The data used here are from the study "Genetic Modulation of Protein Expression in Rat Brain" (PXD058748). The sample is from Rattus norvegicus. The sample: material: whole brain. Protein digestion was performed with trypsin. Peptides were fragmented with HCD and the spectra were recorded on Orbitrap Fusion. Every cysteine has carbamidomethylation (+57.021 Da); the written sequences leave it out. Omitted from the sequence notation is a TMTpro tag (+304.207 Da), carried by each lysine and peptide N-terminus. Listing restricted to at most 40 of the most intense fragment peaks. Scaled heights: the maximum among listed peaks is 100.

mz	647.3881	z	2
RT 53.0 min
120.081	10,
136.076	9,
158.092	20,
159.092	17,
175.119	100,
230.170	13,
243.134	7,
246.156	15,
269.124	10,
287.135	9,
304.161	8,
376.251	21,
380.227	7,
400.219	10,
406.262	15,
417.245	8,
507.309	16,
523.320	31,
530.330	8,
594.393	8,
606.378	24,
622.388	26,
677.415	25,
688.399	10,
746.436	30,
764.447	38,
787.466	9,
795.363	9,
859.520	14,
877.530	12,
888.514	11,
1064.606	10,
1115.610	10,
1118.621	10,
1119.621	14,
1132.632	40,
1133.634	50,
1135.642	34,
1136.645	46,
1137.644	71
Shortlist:
  TTVASLLER, 0.99
Elemental formula: C50[13C]7H101N13[15N]2O18; Theoretical neutral mass: 1292.7625 Da; Precursor mass error: -0.6 ppm; Cleavages seen: 8 of 8; Protein: Mitochondrial potassium channel ATP-binding subunit (Abcb8, Q5RKI8); Protein positions: 496-504
Ion assignments:
158.092  y1-NH3
175.119  y1
243.134  internal LE
287.135  y2-NH3
304.161  y2
400.219  y3-NH3
406.262  b1
417.245  y3
507.309  b2
530.330  y4
606.378  b3
677.415  b4
688.399  y6
746.436  b5-H2O
764.447  b5
787.466  y7
859.520  b6-H2O
877.530  b6
888.514  y8